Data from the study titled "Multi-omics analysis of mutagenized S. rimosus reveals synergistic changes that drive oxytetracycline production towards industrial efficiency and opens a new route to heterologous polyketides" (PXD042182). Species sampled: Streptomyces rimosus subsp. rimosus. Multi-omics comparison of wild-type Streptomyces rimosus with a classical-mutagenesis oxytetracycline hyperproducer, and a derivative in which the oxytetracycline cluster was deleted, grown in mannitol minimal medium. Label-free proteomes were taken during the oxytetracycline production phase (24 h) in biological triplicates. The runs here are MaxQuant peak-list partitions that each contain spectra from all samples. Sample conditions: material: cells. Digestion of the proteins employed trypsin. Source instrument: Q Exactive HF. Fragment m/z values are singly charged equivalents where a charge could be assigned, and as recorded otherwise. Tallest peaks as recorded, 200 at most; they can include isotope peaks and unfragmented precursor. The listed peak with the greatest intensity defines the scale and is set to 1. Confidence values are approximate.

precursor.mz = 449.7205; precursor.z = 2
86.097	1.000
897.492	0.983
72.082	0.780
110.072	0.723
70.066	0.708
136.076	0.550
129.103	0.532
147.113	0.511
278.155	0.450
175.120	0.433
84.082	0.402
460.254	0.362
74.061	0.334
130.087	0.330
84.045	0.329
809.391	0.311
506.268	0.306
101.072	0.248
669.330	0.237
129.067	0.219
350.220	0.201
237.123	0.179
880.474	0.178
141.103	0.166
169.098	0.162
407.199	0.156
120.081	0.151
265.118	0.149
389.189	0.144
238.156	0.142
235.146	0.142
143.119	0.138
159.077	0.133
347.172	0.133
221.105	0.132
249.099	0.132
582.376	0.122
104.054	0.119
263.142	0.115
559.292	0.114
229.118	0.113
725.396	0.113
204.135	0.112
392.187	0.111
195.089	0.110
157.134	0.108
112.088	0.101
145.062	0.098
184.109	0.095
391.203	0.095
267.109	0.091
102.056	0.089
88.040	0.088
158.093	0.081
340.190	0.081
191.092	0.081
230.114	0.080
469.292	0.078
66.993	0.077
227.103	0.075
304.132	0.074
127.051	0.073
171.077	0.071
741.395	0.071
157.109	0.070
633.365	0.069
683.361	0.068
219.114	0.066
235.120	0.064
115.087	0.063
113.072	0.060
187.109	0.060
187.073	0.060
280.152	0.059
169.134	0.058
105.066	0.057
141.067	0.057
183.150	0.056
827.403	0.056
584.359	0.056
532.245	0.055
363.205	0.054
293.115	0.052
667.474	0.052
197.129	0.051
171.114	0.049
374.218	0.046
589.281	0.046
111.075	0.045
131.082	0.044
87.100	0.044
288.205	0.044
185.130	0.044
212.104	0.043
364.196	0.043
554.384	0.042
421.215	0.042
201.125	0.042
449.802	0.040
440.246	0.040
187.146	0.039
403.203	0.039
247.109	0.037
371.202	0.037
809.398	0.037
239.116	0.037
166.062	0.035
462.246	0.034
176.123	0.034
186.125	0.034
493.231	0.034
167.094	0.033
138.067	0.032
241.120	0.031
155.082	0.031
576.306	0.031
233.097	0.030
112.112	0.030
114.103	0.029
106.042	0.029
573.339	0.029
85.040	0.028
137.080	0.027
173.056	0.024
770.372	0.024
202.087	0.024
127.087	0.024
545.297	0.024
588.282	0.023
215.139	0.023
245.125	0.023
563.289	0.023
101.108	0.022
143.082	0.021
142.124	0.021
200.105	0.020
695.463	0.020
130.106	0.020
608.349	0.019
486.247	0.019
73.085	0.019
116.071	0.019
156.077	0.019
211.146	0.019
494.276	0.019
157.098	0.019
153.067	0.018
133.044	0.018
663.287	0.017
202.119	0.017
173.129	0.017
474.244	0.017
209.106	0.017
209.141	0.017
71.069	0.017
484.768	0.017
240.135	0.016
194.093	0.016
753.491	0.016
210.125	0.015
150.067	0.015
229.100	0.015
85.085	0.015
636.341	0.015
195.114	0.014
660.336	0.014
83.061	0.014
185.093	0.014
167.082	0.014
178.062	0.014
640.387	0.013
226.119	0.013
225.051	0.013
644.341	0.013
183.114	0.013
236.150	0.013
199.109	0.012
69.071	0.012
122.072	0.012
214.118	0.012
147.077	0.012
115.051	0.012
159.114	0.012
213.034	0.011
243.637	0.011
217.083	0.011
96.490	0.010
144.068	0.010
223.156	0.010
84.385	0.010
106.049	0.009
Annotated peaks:
y1 +K	147.113
y2 +M	278.155
y3 +E	407.199
y4 +V	506.268
y5 +Y	669.330
y6 +T	770.372
y7 +G	827.403
b2 +AG	129.067
b3 +T	230.114
y1-H2O	129.103
y1-NH3	130.087
y3-H2O	389.189
y4-NH3^2	245.125
y7-H2O	809.391
b3-H2O	212.104
b5-H2O	474.244
a2	101.072
a3	202.119
internal TYVE	493.231
immonium V	72.082
immonium T	74.061
immonium E-H2O	84.045
immonium K-NH3	84.082
immonium K	101.108
immonium E	102.056
immonium M	104.054
immonium Y	136.076
immonium V 13C	73.085
immonium K-NH3 13C	85.085
y1-H2O 13C	130.106
immonium Y 13C	137.080
Proposed peptide: AGTYVEMK (prob. 99%)
Modified residues: none
From protein: Bifunctional protein GlmU (glmU, A0ABY3ZA39)
Order taken from the database: none